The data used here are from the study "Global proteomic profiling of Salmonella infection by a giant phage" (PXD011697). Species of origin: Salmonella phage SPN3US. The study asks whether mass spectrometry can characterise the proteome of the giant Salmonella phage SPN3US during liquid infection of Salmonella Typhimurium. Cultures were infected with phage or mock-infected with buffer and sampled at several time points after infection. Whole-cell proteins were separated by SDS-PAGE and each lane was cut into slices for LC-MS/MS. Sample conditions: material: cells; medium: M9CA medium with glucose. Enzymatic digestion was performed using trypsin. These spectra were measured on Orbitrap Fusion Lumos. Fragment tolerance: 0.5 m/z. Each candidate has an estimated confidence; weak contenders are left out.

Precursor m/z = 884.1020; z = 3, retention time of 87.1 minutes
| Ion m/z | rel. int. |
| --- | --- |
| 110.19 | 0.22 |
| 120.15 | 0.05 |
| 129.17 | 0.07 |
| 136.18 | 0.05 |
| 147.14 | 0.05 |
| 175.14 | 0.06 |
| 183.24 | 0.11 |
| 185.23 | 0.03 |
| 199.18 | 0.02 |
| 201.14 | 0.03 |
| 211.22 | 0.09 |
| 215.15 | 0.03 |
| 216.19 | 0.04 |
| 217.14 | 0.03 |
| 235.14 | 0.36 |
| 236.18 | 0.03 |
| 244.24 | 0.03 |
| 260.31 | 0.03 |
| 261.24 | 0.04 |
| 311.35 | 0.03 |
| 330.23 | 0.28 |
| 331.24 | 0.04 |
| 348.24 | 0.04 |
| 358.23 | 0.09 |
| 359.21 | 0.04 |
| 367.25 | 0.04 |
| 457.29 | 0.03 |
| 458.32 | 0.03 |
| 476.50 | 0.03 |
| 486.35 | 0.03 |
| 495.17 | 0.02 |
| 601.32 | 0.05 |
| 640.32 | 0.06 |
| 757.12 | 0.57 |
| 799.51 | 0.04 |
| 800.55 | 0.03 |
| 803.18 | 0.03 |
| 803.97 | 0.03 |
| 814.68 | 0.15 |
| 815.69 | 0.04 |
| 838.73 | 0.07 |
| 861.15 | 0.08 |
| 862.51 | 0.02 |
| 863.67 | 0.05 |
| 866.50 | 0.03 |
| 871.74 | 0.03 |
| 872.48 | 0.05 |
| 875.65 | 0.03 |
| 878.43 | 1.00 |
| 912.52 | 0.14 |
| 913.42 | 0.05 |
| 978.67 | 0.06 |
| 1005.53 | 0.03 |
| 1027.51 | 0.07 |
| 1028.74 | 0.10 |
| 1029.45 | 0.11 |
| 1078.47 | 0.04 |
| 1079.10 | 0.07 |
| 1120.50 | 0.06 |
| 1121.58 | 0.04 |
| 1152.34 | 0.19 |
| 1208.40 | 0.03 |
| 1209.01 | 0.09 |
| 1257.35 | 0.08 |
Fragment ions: no assignments
Leading candidate: unassigned
Precursor neutral mass: 2649.284 Da